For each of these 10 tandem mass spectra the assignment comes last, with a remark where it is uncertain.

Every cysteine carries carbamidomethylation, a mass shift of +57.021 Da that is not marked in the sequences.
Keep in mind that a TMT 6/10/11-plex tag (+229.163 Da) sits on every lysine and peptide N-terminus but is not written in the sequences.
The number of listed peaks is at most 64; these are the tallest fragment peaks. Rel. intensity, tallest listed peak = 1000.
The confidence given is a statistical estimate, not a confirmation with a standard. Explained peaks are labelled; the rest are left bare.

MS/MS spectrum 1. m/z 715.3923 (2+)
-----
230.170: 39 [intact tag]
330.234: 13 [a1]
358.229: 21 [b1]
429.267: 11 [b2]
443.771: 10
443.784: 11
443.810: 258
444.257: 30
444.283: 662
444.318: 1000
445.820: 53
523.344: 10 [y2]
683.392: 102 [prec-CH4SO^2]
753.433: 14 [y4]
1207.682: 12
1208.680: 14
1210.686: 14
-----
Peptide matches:
  QAM(ox)TTEFK - strong
Elemental formula: C57[13C]8H106N12[15N]2O19S; Cleavages seen: 4 of 7; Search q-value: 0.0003; Species: Rattus norvegicus; Precursor neutral mass: 1428.770 Da

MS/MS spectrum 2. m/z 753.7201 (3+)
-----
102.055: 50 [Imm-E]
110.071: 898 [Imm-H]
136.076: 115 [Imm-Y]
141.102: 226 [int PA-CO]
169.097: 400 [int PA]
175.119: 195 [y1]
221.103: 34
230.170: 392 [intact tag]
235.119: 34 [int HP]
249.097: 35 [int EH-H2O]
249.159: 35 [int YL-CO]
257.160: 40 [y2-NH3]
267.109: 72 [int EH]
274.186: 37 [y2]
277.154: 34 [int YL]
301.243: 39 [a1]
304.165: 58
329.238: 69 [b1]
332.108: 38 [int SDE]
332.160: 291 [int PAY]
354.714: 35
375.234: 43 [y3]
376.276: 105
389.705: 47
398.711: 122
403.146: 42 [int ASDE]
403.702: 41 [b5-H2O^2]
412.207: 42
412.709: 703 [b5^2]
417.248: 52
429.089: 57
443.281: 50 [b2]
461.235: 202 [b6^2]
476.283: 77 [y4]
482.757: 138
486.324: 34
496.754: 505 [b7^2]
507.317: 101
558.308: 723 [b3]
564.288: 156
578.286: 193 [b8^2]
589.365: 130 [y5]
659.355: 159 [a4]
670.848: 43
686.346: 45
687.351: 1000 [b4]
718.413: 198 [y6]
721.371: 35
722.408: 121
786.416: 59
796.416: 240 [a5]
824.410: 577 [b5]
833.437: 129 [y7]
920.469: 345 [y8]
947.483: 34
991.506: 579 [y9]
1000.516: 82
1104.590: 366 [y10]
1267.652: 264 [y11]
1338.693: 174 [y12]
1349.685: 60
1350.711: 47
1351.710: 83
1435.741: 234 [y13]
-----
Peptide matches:
  VNDEHPAYLASDEITTVR - very strong
Elemental formula: C95[13C]4H156N25[15N]O34; Cleavages seen: 17 of 17; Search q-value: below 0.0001; Species: Rattus norvegicus; Precursor neutral mass: 2258.138 Da

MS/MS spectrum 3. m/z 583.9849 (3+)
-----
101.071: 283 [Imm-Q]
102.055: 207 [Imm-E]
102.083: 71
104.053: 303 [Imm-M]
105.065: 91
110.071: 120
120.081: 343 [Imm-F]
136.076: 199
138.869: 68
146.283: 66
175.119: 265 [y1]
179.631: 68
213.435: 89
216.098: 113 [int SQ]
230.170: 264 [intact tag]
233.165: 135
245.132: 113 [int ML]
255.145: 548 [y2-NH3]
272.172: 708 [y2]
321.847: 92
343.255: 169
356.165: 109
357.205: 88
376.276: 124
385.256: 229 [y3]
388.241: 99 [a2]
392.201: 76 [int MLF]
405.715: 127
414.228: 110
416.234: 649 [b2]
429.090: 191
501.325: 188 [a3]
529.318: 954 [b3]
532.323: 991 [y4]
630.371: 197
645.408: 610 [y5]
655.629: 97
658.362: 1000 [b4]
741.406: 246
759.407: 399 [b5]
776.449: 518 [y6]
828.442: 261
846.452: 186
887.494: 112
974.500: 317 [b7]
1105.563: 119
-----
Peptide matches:
  GEIETSQMLFIPR - very strong
Elemental formula: C75[13C]4H129N18[15N]O23S; Cleavages seen: 10 of 12; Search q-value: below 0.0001; Species: Rattus norvegicus; Precursor neutral mass: 1748.933 Da

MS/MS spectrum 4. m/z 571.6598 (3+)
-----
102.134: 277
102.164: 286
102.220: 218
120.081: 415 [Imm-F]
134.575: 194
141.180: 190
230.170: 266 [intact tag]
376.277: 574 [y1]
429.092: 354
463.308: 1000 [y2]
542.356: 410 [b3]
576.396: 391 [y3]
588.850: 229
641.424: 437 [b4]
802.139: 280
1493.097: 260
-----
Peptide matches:
  LAQVFSDM(ox)ISK - very strong
Elemental formula: C71[13C]8H131N15[15N]2O22S; Cleavages seen: 5 of 10; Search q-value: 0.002; Species: Rattus norvegicus; Precursor neutral mass: 1711.958 Da

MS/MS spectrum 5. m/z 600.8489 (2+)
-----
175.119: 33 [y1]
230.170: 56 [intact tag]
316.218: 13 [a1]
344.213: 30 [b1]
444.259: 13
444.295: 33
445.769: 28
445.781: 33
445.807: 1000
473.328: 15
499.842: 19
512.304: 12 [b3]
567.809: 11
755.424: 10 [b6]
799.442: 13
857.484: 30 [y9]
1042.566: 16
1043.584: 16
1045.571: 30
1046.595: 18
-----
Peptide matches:
  NPAVSGSAIR - strong
Elemental formula: C48[13C]4H90N15[15N]O16; Cleavages seen: 4 of 9; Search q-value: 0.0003; Species: Rattus norvegicus; Precursor neutral mass: 1199.683 Da

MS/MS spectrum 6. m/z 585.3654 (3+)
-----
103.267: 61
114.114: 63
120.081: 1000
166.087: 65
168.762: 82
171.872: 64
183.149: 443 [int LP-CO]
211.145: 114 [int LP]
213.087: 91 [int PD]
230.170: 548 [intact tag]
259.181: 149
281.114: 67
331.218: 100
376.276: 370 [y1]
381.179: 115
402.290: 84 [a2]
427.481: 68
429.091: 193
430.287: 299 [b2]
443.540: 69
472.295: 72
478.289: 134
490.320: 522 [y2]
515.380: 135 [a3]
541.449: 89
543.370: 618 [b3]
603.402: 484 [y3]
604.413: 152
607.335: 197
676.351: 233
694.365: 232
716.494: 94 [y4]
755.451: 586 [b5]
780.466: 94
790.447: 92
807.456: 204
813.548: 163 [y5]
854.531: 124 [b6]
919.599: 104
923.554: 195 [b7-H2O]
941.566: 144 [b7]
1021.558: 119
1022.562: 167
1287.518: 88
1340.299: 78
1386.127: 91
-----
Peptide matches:
  SLLPDVSPILNK - very strong
Elemental formula: C75[13C]8H142N16[15N]2O22; Cleavages seen: 9 of 11; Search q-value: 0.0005; Species: Rattus norvegicus; Precursor neutral mass: 1753.074 Da

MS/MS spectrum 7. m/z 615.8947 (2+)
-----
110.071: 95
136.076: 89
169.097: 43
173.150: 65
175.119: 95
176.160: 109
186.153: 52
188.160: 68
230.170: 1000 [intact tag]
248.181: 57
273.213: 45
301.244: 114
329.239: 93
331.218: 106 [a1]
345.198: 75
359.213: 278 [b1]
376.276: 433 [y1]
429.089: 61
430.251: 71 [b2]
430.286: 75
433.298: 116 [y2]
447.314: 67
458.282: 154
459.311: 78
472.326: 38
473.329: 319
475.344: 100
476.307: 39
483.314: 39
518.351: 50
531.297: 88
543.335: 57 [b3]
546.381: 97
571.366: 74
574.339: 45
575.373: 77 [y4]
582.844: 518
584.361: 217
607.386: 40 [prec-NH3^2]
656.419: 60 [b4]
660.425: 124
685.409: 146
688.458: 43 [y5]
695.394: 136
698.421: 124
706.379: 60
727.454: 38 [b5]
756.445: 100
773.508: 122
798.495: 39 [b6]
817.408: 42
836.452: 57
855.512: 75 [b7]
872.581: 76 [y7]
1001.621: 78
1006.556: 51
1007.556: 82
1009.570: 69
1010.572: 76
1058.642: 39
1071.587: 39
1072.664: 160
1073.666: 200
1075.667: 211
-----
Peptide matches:
  EALIAAGK - moderate
  EAILQAK - very weak
The evidence is split between these peptides.
Precursor neutral mass: 1229.775 Da
Likely interfering peptide: EVLNAVK [z=2] - b2 458.282, y2 475.344, y3 546.381, b3 571.366, y4 660.425, b4 685.409, b5 756.445, y5 773.508

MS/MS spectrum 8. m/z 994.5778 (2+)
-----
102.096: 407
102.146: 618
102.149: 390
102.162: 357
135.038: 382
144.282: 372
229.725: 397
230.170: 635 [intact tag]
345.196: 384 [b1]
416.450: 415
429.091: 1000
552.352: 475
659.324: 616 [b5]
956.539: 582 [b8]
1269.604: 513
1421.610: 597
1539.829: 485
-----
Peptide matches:
  DDGAAILAAVSSIAQK - weak
Precursor neutral mass: 1987.141 Da

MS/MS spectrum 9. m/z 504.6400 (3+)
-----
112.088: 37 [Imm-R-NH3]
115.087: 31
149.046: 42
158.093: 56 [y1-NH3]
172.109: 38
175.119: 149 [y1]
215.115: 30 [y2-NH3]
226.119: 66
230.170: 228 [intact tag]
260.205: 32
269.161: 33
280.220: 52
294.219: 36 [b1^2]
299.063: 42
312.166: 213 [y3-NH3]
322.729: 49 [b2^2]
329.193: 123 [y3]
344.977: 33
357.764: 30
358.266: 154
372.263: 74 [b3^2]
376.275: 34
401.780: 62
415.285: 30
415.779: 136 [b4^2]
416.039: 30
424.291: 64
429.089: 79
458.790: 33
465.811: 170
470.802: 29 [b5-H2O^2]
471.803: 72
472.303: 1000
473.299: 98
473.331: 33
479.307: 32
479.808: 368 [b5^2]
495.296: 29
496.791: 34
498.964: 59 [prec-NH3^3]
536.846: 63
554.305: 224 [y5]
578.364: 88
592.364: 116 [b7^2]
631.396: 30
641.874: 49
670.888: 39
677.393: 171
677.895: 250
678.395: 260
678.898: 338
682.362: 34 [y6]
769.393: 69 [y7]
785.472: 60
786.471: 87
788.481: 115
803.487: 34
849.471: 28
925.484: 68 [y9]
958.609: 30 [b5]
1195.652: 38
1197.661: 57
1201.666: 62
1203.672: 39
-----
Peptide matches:
  KGVSQPQPGR - very strong
Elemental formula: C60[13C]8H116N18[15N]2O18; Cleavages seen: 7 of 9; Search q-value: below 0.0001; Species: Rattus norvegicus; Precursor neutral mass: 1510.898 Da

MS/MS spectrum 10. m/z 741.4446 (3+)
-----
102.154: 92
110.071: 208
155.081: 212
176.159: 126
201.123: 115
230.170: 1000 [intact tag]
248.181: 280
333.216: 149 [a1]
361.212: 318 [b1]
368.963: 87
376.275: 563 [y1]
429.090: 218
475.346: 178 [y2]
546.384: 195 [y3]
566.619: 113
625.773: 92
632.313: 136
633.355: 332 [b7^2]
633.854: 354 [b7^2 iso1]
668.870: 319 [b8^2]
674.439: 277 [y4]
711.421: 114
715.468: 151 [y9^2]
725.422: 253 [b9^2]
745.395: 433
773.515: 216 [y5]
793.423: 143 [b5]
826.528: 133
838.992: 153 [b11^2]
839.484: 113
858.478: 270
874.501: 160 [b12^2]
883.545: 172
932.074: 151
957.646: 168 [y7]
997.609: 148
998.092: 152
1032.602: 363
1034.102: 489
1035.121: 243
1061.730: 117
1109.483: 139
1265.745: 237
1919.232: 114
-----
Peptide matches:
  MFGIDKDAIVQAVK - very strong
Elemental formula: C93[13C]12H175N20[15N]3O26S; Cleavages seen: 9 of 13; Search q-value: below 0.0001; Species: Rattus norvegicus; Precursor neutral mass: 2221.312 Da

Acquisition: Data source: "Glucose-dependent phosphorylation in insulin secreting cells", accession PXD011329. The origin of the sample is Rattus norvegicus. The study asks how glucose stimulation changes protein phosphorylation and kinase activity over time in insulin-secreting rat beta-cells. INS-1E cells were exposed to high glucose (16.7 mM) or kept at low glucose (2.5 mM) for 5, 30 and 60 min. Samples were TMT10plex-multiplexed, so each run holds several conditions, and both phospho-enriched and non-enriched fractions were analysed. The protease used was trypsin. Instrument | LTQ Orbitrap Elite.